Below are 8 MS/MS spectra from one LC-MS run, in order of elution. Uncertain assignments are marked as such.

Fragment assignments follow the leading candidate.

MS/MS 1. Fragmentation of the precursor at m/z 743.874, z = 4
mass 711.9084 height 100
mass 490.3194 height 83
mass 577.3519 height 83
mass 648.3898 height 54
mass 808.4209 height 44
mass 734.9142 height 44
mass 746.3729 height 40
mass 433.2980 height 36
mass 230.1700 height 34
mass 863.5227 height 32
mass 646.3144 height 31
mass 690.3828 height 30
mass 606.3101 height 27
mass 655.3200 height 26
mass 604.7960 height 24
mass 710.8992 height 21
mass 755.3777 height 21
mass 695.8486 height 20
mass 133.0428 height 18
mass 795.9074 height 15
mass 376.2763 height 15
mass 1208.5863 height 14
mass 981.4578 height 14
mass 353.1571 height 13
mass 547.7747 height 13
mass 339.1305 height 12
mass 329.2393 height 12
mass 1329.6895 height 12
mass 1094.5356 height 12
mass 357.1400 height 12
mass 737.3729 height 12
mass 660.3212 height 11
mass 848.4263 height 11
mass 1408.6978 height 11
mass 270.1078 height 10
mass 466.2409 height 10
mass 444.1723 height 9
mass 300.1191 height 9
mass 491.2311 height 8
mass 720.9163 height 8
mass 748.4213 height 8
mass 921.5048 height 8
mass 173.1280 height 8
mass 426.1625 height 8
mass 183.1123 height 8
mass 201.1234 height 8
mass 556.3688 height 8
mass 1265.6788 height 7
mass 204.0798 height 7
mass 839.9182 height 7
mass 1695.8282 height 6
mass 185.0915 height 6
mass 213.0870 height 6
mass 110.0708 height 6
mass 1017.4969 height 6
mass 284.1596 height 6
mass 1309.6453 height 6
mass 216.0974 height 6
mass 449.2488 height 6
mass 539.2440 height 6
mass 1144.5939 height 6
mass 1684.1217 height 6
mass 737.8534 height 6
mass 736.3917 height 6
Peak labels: y1 +K[TMT6plex] (376.2763) | y2 +G (433.2980) | y3 +G (490.3194) | y4 +S (577.3519) | y5 +A (648.3898) | y6 +C[Carbamidomethyl] (808.4209) | y7 +L (921.5048) | b2 +TN (216.0974) | b3 +H (353.1571) | b4 +I (466.2409) | b6 +GH (660.3212) | b9 +TGY (981.4578) | b9++ (491.2311) | b10 +L (1094.5356) | b10++ (547.7747) | b11 +N (1208.5863) | b11++ (604.7960) | b12++ +T (655.3200) | b13 +V (1408.6978) | b14++ +T (755.3777) | b16++ +VS (848.4263) | b12-H2O++ (646.3144) | b13-H2O++ (695.8486) | b14-H2O++ (746.3729) | b15-H2O++ (795.9074) | b16-NH3++ (839.9182) | b20-H2O++ (1017.4969) | int(TV-CO) (173.1280) | int(TV-H2O) (183.1123) | int(SP) (185.0915) | int(TV) (201.1234) | int(PD) (213.0870) | int(PDG) (270.1078) | int(VSP) (284.1596) | int(SPD) (300.1191) | int(SPDG) (357.1400) | imm. H (110.0708) | imm. C(cam) (133.0428) | tag ion (230.1700)
Possible peptides: {"TNHIGHTGYLNTVTVSPDGSLC[Carbamidomethyl]ASGGK[TMT6plex]": "near certain"}
Measured neutral mass: 2971.467 Da
Order not shown by the fragments: T1-N2, G5-H6, T7-Y9, V15-S16, P17-S20

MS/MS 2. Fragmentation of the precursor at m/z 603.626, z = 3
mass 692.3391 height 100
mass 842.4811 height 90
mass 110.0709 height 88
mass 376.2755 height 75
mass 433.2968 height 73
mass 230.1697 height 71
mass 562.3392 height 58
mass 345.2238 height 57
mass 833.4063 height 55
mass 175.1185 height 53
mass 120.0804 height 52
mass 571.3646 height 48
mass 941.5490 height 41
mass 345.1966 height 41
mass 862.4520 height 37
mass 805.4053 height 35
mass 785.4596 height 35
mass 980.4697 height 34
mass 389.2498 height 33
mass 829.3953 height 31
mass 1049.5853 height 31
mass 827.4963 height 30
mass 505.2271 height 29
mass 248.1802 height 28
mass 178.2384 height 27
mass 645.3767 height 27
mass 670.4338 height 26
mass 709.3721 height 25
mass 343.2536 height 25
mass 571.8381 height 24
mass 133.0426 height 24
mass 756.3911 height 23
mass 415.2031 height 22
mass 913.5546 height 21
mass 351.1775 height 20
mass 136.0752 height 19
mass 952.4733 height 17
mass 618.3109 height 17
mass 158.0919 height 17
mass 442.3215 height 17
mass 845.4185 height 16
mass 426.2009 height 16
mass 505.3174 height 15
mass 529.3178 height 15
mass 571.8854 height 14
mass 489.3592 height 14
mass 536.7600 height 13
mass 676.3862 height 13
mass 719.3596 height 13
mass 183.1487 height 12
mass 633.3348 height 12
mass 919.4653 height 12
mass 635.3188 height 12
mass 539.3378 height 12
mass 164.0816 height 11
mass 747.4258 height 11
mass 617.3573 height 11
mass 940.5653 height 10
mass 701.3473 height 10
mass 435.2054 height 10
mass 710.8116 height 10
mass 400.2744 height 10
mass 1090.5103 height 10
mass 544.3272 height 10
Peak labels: y1 +R (175.1185) | y3 +LT (389.2498) | y5 +MD (635.3188) | y6 +G (692.3391) | y7 +H (829.3953) | y7++ (415.2031) | y9 +NF (1090.5103) | b1 +[TMT6plex]-N[Deamidated] (345.1966) | b2 +C[Carbamidomethyl] (505.2271) | b3 +L (618.3109) | b4 +T (719.3596) | b5 +N (833.4063) | b6 +F (980.4697) | b10++ (710.8116) | y1-NH3 (158.0919) | b4-H2O (701.3473) | a5 (805.4053) | a6 (952.4733) | imm. H (110.0709) | imm. F (120.0804) | imm. C(cam) (133.0426) | tag ion (230.1697)
Possible peptides: {"[TMT6plex]-N[Deamidated]C[Carbamidomethyl]LTNFHGMDLTR": "near certain"}
Measured neutral mass: 1807.856 Da
Order not shown by the fragments: M9-D10, L11-T12

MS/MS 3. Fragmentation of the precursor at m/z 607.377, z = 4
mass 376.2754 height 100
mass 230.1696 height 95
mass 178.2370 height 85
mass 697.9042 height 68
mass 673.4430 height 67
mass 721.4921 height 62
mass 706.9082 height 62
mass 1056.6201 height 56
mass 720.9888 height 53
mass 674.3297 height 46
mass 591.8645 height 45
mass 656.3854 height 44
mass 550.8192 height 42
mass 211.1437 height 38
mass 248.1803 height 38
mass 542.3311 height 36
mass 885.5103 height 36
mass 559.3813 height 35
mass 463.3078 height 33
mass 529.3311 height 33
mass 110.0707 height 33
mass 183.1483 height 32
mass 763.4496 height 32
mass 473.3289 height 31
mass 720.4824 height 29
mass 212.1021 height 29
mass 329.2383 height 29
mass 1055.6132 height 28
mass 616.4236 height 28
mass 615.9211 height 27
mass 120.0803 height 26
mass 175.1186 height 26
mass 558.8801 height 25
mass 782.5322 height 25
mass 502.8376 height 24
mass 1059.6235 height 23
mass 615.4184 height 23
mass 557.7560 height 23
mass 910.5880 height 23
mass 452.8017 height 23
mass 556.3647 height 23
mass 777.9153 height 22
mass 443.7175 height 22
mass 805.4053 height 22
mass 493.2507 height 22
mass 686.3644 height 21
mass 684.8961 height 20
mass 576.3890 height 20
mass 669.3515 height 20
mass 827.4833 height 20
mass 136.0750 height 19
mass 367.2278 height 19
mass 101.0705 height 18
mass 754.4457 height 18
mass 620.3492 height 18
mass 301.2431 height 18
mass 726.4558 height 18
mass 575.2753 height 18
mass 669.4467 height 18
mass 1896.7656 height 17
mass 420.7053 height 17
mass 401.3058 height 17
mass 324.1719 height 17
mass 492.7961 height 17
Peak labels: y1 +K[TMT6plex] (376.2754) | y2 +S (463.3078) | y3 +L (576.3890) | y4 +P (673.4430) | b5++ (492.7961) | b6++ +V (542.3311) | b7++ +V (591.8645) | b8++ +E (656.3854) | b9++ +T (706.9082) | b10++ +I (763.4496) | b11++ +Q (827.4833) | b9-H2O++ (697.9042) | b10-H2O++ (754.4457) | imm. Q (101.0705) | tag ion (230.1696)
Possible peptides: {"[TMT6plex]-K[TMT6plex]ENGPVVETIQVPLSK[TMT6plex] at M+1": "very likely"}
Measured neutral mass: 2425.479 Da (M+1 peak)
Order not shown by the fragments: K1-P5

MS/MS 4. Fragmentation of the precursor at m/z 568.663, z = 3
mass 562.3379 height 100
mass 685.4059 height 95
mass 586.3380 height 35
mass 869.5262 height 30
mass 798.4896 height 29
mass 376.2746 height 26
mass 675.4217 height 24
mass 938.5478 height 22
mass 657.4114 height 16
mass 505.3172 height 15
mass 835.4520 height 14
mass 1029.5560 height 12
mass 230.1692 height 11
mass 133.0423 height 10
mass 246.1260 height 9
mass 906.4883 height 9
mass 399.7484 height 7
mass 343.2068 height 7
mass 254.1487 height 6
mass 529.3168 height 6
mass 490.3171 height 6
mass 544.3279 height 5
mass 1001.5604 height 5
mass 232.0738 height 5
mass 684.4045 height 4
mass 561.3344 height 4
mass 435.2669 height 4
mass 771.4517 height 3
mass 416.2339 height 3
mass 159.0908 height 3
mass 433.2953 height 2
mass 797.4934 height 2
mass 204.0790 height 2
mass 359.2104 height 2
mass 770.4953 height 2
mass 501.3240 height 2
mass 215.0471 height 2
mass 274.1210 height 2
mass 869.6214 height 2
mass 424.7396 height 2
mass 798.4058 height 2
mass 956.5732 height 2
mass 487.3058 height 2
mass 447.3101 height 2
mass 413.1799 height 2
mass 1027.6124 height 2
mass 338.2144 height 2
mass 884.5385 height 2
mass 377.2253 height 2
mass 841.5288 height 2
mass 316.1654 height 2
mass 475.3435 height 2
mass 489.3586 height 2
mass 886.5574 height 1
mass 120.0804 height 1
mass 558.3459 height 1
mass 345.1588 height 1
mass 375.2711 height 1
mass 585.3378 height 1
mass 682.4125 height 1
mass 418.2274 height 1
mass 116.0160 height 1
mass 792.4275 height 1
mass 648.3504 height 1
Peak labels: y1 +K[TMT6plex] (376.2746) | y2 +E (505.3172) | y3 +G (562.3379) | y4 +I (675.4217) | y4++ (338.2144) | y5 +C[Carbamidomethyl] (835.4520) | y5++ (418.2274) | y6 +A (906.4883) | b1 +[TMT6plex]-E (359.2104) | b2 +G (416.2339) | b3 +L (529.3168) | b4 +G (586.3380) | b5 +V (685.4059) | b6 +I (798.4896) | b7 +A (869.5262) | b8 +C[Carbamidomethyl] (1029.5560) | y2-H2O (487.3058) | y3-H2O (544.3279) | y4-H2O (657.4114) | y7-H2O (1001.5604) | a3 (501.3240) | a4 (558.3459) | a6 (770.4953) | a7 (841.5288) | int(AC[Carbamidomethyl]-CO) (204.0790) | int(AC[Carbamidomethyl]) (232.0738) | int(C[Carbamidomethyl]I-CO) (246.1260) | int(C[Carbamidomethyl]I) (274.1210) | int(IAC[Carbamidomethyl]) (345.1588) | imm. C(cam) (133.0423) | tag ion (230.1692)
Possible peptides: {"[TMT6plex]-EGLGVIAC[Carbamidomethyl]IGEK[TMT6plex]": "near certain"}
Measured neutral mass: 1702.967 Da
Order not shown by the fragments: none

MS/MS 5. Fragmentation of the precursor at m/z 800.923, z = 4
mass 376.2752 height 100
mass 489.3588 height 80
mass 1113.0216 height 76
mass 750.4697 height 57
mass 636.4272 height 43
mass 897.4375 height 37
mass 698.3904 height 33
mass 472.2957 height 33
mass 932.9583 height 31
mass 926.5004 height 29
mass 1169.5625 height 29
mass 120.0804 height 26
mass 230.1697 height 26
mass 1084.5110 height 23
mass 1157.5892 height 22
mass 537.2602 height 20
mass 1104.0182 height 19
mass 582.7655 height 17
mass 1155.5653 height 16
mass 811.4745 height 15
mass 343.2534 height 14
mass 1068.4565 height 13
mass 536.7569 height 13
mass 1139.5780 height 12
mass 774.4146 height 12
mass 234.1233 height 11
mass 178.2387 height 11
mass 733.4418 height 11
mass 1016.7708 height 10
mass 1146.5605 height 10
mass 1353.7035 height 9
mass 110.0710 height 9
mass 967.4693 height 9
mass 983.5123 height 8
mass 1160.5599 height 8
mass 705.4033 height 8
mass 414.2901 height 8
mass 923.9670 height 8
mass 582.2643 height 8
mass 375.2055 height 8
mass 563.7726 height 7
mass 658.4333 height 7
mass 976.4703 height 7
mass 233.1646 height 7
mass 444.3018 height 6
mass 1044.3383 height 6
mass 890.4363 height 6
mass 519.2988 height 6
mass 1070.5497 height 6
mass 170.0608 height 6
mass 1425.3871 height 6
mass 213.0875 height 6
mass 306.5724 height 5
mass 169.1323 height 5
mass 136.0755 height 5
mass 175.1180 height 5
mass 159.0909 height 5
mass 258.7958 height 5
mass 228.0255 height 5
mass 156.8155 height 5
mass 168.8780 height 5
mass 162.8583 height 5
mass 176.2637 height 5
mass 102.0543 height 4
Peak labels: y1 +K[TMT6plex] (376.2752) | y2 +I (489.3588) | y3 +F (636.4272) | y4 +N (750.4697) | b1 +[TMT6plex]-I (343.2534) | b2 +E (472.2957) | b4 +PE (698.3904) | b5 +L (811.4745) | b6 +D (926.5004) | b8 +GS (1070.5497) | b9 +S (1157.5892) | b11 +PV (1353.7035) | b15++ (897.4375) | b16++ +A (932.9583) | b17++ +S (976.4703) | b19++ +TN[Deamidated] (1084.5110) | b20++ +G (1113.0216) | b21++ +L (1169.5625) | y4-NH3 (733.4418) | b9-H2O (1139.5780) | b17-H2O++ (967.4693) | b20-H2O++ (1104.0182) | b21-H2O++ (1160.5599) | a2 (444.3018) | imm. E (102.0543) | imm. H (110.0710) | imm. F (120.0804) | tag ion (230.1697)
Possible peptides: {"[TMT6plex]-IEPELDGSSPVTSHDASTN[Deamidated]GLINFIK[TMT6plex]": "very likely"}
Measured neutral mass: 3199.663 Da
Order not shown by the fragments: P3-E4, G7-S8, P10-V11, T12-D15, T18-N19

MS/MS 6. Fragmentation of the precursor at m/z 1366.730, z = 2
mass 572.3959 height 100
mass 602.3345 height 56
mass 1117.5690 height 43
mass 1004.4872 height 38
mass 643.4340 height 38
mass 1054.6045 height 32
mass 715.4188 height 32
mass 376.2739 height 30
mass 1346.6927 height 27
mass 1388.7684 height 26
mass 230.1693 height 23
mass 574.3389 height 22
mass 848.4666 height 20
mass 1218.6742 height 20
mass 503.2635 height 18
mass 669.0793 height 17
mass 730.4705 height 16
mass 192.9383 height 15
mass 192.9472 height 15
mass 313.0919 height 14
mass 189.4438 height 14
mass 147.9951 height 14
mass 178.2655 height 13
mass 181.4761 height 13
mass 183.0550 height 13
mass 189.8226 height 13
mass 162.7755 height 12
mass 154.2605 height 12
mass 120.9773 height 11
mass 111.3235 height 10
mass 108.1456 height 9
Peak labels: y1 +K[TMT6plex] (376.2739) | y3 +PV (572.3959) | y4 +A (643.4340) | y8 (1054.6045) | b3 +[TMT6plex]-DGT (503.2635) | b4 +V (602.3345) | b5 +L (715.4188) | b7 +C[Carbamidomethyl]E (1004.4872) | b8 +L (1117.5690) | a4 (574.3389) | tag ion (230.1693)
Possible peptides: {"[TMT6plex]-DGTVLC[Carbamidomethyl]ELIN[Deamidated]GLYPEGQAPVK[TMT6plex]": "very likely"}
Measured neutral mass: 2731.445 Da
Order not shown by the fragments: D1-T3, C6-E7, I9-Y13, P14-Q17, P19-V20

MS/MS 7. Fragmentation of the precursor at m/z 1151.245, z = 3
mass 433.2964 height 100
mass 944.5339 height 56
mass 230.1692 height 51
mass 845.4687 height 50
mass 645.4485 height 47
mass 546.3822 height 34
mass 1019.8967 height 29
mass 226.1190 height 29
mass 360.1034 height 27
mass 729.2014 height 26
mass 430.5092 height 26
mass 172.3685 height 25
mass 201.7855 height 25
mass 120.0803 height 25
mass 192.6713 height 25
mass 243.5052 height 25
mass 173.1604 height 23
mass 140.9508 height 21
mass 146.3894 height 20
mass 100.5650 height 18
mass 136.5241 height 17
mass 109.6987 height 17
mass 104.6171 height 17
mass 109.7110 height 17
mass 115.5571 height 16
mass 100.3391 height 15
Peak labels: y2 +GK[TMT6plex] (433.2964) | y3 +L (546.3822) | y4 +V (645.4485) | b6 (845.4687) | b7 +V (944.5339) | int(GPA) (226.1190) | int(DED) (360.1034) | imm. F (120.0803) | tag ion (230.1692)
Possible peptides: {"[TMT6plex]-VYQGPAVGSADTTFTLSDEDFM[Oxidation]EVVLGK[TMT6plex] at M+1": "toss-up"}
Measured neutral mass: 3450.713 Da (M+1 peak)

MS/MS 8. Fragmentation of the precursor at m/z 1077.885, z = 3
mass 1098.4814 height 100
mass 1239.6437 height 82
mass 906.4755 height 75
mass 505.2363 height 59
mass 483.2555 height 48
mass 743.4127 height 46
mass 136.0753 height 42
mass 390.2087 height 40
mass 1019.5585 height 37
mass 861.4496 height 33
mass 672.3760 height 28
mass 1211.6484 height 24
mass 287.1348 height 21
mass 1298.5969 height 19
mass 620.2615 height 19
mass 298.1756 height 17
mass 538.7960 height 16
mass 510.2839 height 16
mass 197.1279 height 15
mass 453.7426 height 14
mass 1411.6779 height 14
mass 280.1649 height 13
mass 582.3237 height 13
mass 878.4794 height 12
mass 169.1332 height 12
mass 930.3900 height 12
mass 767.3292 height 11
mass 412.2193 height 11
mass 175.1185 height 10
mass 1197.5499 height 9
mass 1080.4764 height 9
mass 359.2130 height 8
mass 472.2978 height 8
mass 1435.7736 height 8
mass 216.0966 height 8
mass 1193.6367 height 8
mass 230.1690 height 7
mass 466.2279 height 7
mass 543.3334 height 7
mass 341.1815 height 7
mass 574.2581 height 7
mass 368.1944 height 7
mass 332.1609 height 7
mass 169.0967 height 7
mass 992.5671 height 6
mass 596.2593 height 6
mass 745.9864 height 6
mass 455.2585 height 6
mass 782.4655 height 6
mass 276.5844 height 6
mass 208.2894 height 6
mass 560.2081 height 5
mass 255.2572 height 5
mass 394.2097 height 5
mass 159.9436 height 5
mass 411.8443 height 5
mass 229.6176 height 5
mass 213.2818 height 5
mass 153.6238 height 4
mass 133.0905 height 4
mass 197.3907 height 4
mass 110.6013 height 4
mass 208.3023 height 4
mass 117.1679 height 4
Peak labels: y1 +R (175.1185) | y3 +SQ (390.2087) | y4 +D (505.2363) | y5 +N[Deamidated] (620.2615) | y6 +F (767.3292) | y7 +Y (930.3900) | y9 +PA (1098.4814) | y10 +V (1197.5499) | y11 +T (1298.5969) | y12 +I (1411.6779) | b1 +[TMT6plex]-E (359.2130) | b2 +I (472.2978) | b3 +A (543.3334) | b4 +E (672.3760) | b5 +A (743.4127) | b6 +Y (906.4755) | b7 +L (1019.5585) | b9 +GY (1239.6437) | b11 +PV (1435.7736) | y9-H2O (1080.4764) | a6 (878.4794) | a9 (1211.6484) | int(PA) (169.0967) | int(PV-CO) (169.1332) | int(PV) (197.1279) | int(TN) (216.0966) | int(PVT-H2O) (280.1649) | int(TNA) (287.1348) | int(PVT) (298.1756) | int(PAY) (332.1609) | int(PVTN) (412.2193) | int(PVTNA) (483.2555) | int(PVTNAV) (582.3237) | imm. Y (136.0753) | tag ion (230.1690)
Possible peptides: {"[TMT6plex]-EIAEAYLGYPVTNAVITVPAYFN[Deamidated]DSQR": "near certain"}
Measured neutral mass: 3230.633 Da
Order not shown by the fragments: G8-Y9, P10-V11, T12-V15, P19-A20, S25-Q26

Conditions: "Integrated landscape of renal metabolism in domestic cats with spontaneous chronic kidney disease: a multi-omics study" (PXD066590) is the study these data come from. The sample is from Felis catus. Conditions of this sample: material: kidney cortex. Digestion was done with trypsin. The mass spectrometer was Orbitrap Fusion Lumos.